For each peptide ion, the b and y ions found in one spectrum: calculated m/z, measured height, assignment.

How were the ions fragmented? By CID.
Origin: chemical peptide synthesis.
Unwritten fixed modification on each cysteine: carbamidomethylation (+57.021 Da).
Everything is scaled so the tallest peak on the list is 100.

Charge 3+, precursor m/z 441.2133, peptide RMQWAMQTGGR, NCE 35
175.12,5 y1
195.61,2 y4^2
232.14,5 y2
259.64,12 y5^2
288.15,5 b2
289.16,51 y3
301.65,34 b4^2
325.16,27 y6^2
337.17,100 b5^2
360.68,10 y7^2
390.21,49 y4
402.69,98 b6^2
416.21,66 b3
453.72,7 y8^2
466.72,34 b7^2
517.75,78 y9^2
518.27,71 y5
545.75,10 b9^2
574.26,5 b10^2
583.27,2 y10^2
602.29,24 b4
649.31,32 y6
673.32,100 b5
720.35,10 y7
804.36,17 b6

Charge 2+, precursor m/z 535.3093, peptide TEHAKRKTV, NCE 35
347.23,2 y3
351.73,3 y6^2
362.20,3 b6^2
368.16,7 b3
420.26,100 y7^2
426.25,29 b7^2
439.19,6 b4
476.77,13 b8^2
484.79,7 y8^2
503.33,27 y4
567.29,2 b5
631.42,15 y5
702.46,18 y6
723.39,3 b6
839.52,7 y7
851.48,2 b7

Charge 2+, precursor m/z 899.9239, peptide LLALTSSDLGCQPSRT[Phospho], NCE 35
298.21,10 b3
356.13,4 y2
411.30,7 b4
443.16,10 y3
499.71,1 y8^2
512.34,10 b5
540.22,100 y4
557.22,3 y9^2
599.38,8 b6
600.74,2 y10^2
644.26,4 y11^2
668.28,14 y5
686.41,10 b7
694.78,9 y12^2
751.32,18 y13^2
786.84,15 y14^2
800.41,22 b15^2
801.44,44 b8
828.31,18 y6
843.38,49 y15^2
885.33,58 y7
914.52,15 b9
971.54,10 b10
998.41,34 y8
1113.44,32 y9
1131.57,15 b11
1200.47,28 y10
1259.63,58 b12
1287.50,37 y11
1356.68,2 b13
1388.55,34 y12
1443.71,4 b14
1501.64,4 y13
1572.67,3 y14

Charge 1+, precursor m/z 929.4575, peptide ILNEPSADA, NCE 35
341.22,2 b3
363.15,2 y4
460.20,100 y5
470.26,12 b4
567.31,4 b5
589.25,10 y6
654.35,8 b6
703.29,24 y7
725.38,37 b7
816.37,3 y8
840.41,56 b8

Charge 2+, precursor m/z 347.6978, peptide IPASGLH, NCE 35
156.08,2 y1
211.14,7 b2
282.18,2 b3
291.16,100 y6^2
326.18,1 y3
413.21,2 y4
484.25,19 y5
539.32,1 b6
581.30,19 y6

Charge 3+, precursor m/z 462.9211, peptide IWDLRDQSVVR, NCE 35
187.13,3 y3^2
300.17,17 b2
400.21,1 b6^2
415.20,5 b3
430.24,3 y7^2
486.78,18 y8^2
544.30,100 y9^2
588.35,1 y5
637.34,39 y10^2

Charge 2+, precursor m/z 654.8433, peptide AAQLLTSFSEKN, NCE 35
261.16,14 y2
271.14,16 b3
356.17,6 y6^2
384.22,25 b4
390.20,7 y3
406.69,1 y7^2
463.23,1 y8^2
477.23,33 y4
497.31,54 b5
519.78,1 y9^2
583.81,23 y10^2
588.82,17 b11^2
598.36,48 b6
619.32,8 y11^2
624.30,37 y5
685.39,8 b7
711.33,59 y6
812.38,100 y7
832.46,18 b8
919.49,8 b9
925.46,45 y8
1038.55,23 y9
1048.53,18 b10
1166.61,1 y10
1176.63,53 b11

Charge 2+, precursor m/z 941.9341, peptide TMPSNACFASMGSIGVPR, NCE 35
272.17,2 y2
371.24,2 y3
428.26,5 y4
541.35,2 y5
628.38,2 y6
685.40,6 y7
816.44,5 y8
825.89,100 y16^2
891.41,2 y17^2
903.47,6 y9
909.36,1 b8
974.51,4 y10
980.40,1 b9
1121.58,3 y11
1198.47,2 b11
1281.61,5 y12
1352.64,2 y13
1455.61,2 b14
1512.63,1 b15
1611.70,6 b16
1650.77,2 y16

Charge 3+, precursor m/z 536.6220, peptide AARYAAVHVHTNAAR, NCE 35
175.12,7 y1
299.18,3 b3
317.19,3 y3
335.17,20 y6^2
384.71,17 y7^2
420.73,92 b8^2
431.24,15 y4
453.24,14 y8^2
470.26,54 b9^2
502.77,18 y9^2
532.28,13 y5
533.28,1 b5
573.81,4 y11^2
589.31,3 b11^2
604.32,8 b6
646.34,6 b12^2
655.34,10 y12^2
669.34,100 y6
681.85,7 b13^2
703.39,64 b7
717.37,20 b14^2
768.41,28 y7
840.45,28 b8
905.47,3 y8
939.52,24 b9